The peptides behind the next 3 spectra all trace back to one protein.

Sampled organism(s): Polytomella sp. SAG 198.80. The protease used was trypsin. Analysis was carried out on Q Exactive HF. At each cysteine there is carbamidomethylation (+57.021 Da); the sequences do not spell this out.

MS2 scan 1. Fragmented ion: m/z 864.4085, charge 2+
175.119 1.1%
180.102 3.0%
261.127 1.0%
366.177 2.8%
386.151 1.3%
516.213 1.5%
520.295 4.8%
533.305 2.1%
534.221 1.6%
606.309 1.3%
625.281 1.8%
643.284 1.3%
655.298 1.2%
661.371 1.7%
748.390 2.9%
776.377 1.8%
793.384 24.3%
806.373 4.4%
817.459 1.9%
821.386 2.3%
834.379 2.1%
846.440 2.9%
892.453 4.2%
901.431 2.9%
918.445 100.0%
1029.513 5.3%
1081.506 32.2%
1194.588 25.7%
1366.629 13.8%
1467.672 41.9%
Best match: LM[Oxidation]TGDLYPCQGTVTR
Confidence: confident
Also possible: nothing close
Fragment assignments: 175.12 is y(1), 533.31 is y(5), 661.37 is y(6), 821.39 is y(7), 918.45 is y(8), 1081.51 is y(9), 1194.59 is y(10), 1366.63 is y(12), 1467.67 is y(13), 261.13 is b(2), 534.22 is b(5), 901.43 is y(8)-NH3, 516.21 is b(5)-H2O, 386.15 is internal PCQ, 643.28 is internal PCQGTV
Probable second peptide in the scan: LFSEGYHVPAGETYR/2 at m/z 863.42, with 793.38 is y(7), 834.38 is b(7), 892.45 is y(8), 1029.51 is y(9)

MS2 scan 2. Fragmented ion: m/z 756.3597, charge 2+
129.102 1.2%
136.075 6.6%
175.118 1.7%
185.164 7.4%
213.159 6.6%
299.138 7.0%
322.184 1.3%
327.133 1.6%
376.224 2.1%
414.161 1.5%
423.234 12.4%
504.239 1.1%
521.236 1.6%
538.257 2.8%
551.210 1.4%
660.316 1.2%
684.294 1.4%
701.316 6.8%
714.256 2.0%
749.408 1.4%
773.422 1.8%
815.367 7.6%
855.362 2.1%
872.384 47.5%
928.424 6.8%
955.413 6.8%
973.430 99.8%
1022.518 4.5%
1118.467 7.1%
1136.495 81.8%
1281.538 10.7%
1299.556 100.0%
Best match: LVYYTGNYDTFR
Confidence: confident
Also possible: nothing close
Fragment assignments: 175.12 is y(1), 322.18 is y(2), 423.23 is y(3), 538.26 is y(4), 701.32 is y(5), 815.37 is y(6), 872.38 is y(7), 973.43 is y(8), 1136.50 is y(9), 1299.56 is y(10), 213.16 is b(2), 376.22 is b(3), 521.24 is y(4)-NH3, 684.29 is y(5)-NH3, 855.36 is y(7)-NH3, 955.41 is y(8)-H2O, 1281.54 is y(10)-H2O, 185.16 is a(2), 299.14 is internal YY-CO, 327.13 is internal YY, 136.08 is Y immonium

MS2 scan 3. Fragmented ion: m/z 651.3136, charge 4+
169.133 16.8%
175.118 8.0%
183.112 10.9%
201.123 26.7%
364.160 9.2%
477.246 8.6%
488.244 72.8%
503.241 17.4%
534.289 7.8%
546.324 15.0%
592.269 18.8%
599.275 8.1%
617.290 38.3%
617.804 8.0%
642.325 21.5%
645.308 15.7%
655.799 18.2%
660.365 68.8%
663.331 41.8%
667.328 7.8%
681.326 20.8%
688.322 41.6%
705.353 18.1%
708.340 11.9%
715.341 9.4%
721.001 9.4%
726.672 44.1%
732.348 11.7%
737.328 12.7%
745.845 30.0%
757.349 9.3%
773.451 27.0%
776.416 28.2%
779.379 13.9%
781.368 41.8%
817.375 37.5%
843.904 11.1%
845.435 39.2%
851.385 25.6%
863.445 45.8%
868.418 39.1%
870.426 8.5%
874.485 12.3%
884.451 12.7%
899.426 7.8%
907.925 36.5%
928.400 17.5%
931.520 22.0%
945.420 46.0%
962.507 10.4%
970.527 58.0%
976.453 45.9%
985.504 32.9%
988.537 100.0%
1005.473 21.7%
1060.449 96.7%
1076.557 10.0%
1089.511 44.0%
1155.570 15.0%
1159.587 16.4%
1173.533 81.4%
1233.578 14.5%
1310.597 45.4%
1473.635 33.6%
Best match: EVPVPEHLDIYHLDQEAEPTDR
Confidence: confident
Also possible: nothing close
Fragment assignments: 175.12 is y(1), 488.24 is y(4), 617.29 is y(5), 688.32 is y(6), 817.38 is y(7), 945.42 is y(8), 1060.45 is y(9), 1173.53 is y(10), 1310.60 is y(11), 655.80 is y(11)++, 1473.64 is y(12), 737.33 is y(12)++, 851.39 is y(14)++, 907.93 is y(15)++, 976.45 is y(16)++, 1089.51 is y(18)++, 726.67 is y(18)+++, 477.25 is b(12)+++, 599.28 is y(5)-H2O, 928.40 is y(8)-NH3, 899.43 is y(15)-NH3++, 201.12 is a(2), 364.16 is internal PEH, 592.27 is internal PEHLD, 705.35 is internal PEHLDI
Probable second peptide in the scan: KYELEISVGGTINAQSLK/3 at m/z 650.69, with 534.29 is b(4), 546.32 is y(5), 660.37 is y(6), 663.33 is b(5), 773.45 is y(7), 776.42 is b(6), 863.45 is b(7), 931.52 is y(9), 988.54 is y(10), 1076.56 is b(10)

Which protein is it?
ABC transporter domain-containing protein (PPAR00522_LOCUS490, A0A7S0UP19, Polytomella parva).

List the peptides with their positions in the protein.
EVPVPEHLDIYHLDQEAEPTDR (109-130), LVYYTGNYDTFR (279-290), LMTGDLYPCQGTVTR (418-432).

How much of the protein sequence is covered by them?
49 of 600 residues (8%).